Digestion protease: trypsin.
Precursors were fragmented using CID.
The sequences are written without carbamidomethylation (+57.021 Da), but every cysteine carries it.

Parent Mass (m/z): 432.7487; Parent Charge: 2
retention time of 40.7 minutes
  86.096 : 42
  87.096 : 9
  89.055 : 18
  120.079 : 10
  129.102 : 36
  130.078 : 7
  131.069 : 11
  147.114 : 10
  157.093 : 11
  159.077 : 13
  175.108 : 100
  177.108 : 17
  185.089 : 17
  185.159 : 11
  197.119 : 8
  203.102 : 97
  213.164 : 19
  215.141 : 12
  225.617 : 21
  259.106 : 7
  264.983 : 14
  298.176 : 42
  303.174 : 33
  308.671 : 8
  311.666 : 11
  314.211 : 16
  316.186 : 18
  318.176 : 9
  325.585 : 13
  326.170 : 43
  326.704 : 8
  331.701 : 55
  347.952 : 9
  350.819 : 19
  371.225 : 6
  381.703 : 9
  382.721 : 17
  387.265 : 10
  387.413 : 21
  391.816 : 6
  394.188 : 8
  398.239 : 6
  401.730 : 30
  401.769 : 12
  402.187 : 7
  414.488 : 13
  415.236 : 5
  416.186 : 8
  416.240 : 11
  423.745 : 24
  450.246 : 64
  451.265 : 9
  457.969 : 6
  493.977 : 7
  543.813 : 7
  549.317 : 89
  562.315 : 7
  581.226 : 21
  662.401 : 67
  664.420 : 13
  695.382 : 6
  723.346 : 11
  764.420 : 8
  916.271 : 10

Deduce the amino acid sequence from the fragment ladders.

Precursor m/z = 432.7487, charge = 2+, neutral mass = 863.483 Da.

Reading from the C-terminal end, the y series starts at water plus a proton (19.018):
y2 303.174: +284.156 = a mass that would fit Q + R
y3 450.246: +147.072 = F
y4 549.317: +99.071 = V
y5 662.401: +113.084 = L/I
The gap from the last y ion to the whole peptide (MH+) is 202.09, which corresponds to a mass that would fit A + M, or T + T

b ions read from the N-terminal end; the starting point is a proton (1.007):
b2 203.102: +202.095 = a mass that would fit A + M, or T + T
b3 316.186: +113.084 = L/I
b5 562.315: +246.129 = a mass that would fit F + V
Step from the last b ion to MH+ less water: 284.16 = a mass that would fit Q + R

The steps fix [202.095 Da]LVF[284.156 Da], where a mass stands for residues that they leave open. Any L could be I.

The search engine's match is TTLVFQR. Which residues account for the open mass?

202.095 Da is TT, whose residues add up to 202.095.
284.156 Da is QR, whose residues add up to 284.160.
Whole peptide: calculated 863.487 Da, measured 863.483.

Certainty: probable, 90%
Explained peaks: 303.174 y2, 450.246 y3, 549.317 y4, 662.401 y5, 331.701 y5++, 203.102 b2, 316.186 b3, 562.315 b5, 185.089 b2-H2O, 298.176 b3-H2O, 175.108 a2, 423.745 precursor-H2O++, 86.096 imm. L/I, 120.079 imm. F